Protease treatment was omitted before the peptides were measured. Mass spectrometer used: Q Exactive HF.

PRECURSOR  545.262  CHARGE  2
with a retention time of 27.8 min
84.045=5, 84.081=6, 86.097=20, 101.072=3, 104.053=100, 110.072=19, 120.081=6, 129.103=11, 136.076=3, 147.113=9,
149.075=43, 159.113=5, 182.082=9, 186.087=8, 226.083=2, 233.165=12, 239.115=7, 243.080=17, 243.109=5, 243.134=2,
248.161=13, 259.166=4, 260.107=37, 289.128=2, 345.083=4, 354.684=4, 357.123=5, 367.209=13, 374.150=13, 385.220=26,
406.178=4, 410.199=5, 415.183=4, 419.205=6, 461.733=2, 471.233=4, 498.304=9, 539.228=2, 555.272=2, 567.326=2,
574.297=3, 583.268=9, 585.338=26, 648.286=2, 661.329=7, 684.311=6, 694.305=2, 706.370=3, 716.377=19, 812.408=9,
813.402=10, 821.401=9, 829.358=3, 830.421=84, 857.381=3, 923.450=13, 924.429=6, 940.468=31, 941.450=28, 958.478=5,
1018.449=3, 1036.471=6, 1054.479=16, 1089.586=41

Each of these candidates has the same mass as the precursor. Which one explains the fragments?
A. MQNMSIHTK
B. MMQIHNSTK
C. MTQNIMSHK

Option A, MQNMSIHTK. The matched b and y ions number 10 for A, 3 for B and 2 for C.

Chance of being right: 99%
Explained peaks:
  84.045 immonium Q-NH3
  84.081 immonium K-NH3
  86.097 immonium L/I
  101.072 immonium Q
  104.053 immonium M
  110.072 immonium H
  129.103 y1-H2O
  147.113 y1
  239.115 HT internal
  243.080 b2-NH3
  243.109 QN internal
  248.161 y2
  260.107 b2
  357.123 b3-NH3
  367.209 y3-H2O
  374.150 b3
  385.220 y3
  471.233 y8-NH3^2+
  498.304 y4
  567.326 y5-H2O
  585.338 y5
  716.377 y6
  812.408 y7-H2O
  830.421 y7
  940.468 y8-H2O
  941.450 y8-NH3
  958.478 y8